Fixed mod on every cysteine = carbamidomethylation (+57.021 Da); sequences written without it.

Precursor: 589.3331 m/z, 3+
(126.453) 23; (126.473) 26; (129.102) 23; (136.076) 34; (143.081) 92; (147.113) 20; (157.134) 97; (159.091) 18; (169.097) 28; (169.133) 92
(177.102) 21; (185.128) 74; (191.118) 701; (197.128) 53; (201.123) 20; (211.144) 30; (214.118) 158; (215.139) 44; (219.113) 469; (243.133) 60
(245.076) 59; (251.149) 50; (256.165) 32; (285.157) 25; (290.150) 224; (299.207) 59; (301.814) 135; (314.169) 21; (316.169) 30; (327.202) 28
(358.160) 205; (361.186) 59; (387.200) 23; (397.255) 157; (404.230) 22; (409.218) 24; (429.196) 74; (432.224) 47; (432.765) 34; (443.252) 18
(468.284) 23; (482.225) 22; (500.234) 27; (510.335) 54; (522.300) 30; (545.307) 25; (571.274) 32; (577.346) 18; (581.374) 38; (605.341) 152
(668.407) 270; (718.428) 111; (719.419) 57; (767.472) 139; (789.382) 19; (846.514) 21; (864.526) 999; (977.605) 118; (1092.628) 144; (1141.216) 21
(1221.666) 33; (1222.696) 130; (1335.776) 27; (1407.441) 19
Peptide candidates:
  AFAAALEDLPVSALHLK | 0.99
Calculated monoisotopic mass: 1764.9774 Da
Share of listed intensity explained: 84%
Cleavages seen: 14 of 16
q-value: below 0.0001
Protein: Uncharacterized protein (SMACR_02808, A0A8S8ZZA8)
Residues: 14-30
Species: Sordaria macrospora
Neutral mass: 1764.977 Da
Cleavage: one end was not made by the enzyme
Peaks accounted for:
129.102: y1-H2O
143.081: AA internal
147.113: y1
157.134: AL-CO internal
169.133: PV-CO internal
185.128: AL internal
191.118: a2
197.128: PV internal
211.144: LP internal
214.118: AAA internal
215.139: LE-CO internal
219.113: b2
243.133: LE internal
245.076: ED internal
251.149: LH internal
256.165: AAL internal
290.150: b3
314.169: ALE internal
327.202: AAAL internal
358.160: LED internal
361.186: b4
397.255: y3
404.230: a5
409.218: SALH internal
429.196: ALED internal
432.224: b5
432.765: y8++
510.335: y4
545.307: b6
581.374: y5
605.341: PVSALH internal
668.407: y6
767.472: y7
789.382: b8
846.514: y8-H2O
864.526: y8
977.605: y9
1092.628: y10
1221.666: y11

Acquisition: Sample organism: Sordaria macrospora. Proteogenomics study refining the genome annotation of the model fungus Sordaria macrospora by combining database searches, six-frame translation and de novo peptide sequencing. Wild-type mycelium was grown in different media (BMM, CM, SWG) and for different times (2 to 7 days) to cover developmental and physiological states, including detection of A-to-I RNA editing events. The proteins underwent trypsin digestion.